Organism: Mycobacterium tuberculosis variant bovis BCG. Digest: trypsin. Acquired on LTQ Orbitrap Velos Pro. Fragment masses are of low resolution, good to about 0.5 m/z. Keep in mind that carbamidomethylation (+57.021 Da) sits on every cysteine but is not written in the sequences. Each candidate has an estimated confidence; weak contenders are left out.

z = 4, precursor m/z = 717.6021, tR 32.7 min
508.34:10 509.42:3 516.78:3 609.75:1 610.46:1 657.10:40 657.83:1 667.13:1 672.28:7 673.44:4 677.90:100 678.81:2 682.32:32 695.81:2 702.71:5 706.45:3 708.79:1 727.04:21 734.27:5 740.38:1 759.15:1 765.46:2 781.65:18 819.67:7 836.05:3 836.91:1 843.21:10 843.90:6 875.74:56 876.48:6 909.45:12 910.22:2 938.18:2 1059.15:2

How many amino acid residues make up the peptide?
It has 27 residues.

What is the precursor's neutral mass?
From (m/z − 1.00728) × 4 we get 2866.379 Da.

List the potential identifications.
AATPAYDFRPFIIADADTGHGGDPHVR (99%)

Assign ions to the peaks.
508.34 = y4; 516.78 = y10²⁺; 702.71 = y14²⁺; 677.90 = y19³⁺; 727.04 = y20³⁺; 843.21 = y23³⁺; 875.74 = y24³⁺; 672.28 = b7-H2O; 909.45 = y25³⁺ or b17-H2O²⁺; 509.42 = y4+i; 673.44 = b7-H2O+i

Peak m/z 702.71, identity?
m/z 702.71 is y14²⁺: the last 14 residues (ADADTGHGGDPHVR), charge 2+.